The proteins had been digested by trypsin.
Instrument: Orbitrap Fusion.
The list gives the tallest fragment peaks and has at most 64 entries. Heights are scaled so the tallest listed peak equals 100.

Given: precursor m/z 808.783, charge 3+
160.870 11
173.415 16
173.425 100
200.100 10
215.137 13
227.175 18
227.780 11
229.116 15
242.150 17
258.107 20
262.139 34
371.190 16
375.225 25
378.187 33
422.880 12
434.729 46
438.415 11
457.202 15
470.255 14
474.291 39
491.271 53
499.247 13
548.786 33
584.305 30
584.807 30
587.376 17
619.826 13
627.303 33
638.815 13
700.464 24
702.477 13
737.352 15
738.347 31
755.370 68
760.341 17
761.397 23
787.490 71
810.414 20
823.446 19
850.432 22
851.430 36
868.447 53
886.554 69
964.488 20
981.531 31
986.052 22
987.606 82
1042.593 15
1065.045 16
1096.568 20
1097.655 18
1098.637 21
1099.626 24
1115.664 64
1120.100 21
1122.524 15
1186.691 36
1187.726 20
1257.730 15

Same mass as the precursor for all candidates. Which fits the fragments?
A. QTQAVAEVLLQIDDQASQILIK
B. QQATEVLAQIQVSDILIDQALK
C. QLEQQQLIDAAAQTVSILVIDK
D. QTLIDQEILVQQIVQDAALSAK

Final answer: C, QLEQQQLIDAAAQTVSILVIDK.

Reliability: 99%
Interpreted peaks: 227.18 int. LI; 229.12 int. ID; 242.15 b2; 258.11 int. EQ; 262.14 y2; 371.19 b3; 375.23 y3; 474.29 y4; 499.25 b4; 587.38 y5; 627.30 b5; 700.46 y6; 737.35 b6-18; 738.35 b6-17; 755.37 b6; 787.49 y7; 850.43 b7-18; 851.43 b7-17; 868.45 b7; 886.55 y8; 981.53 b8; 987.61 y9; 1096.57 b9; 1097.66 y10-18; 1098.64 y10-17; 1115.66 y10; 1186.69 y11; 1257.73 y12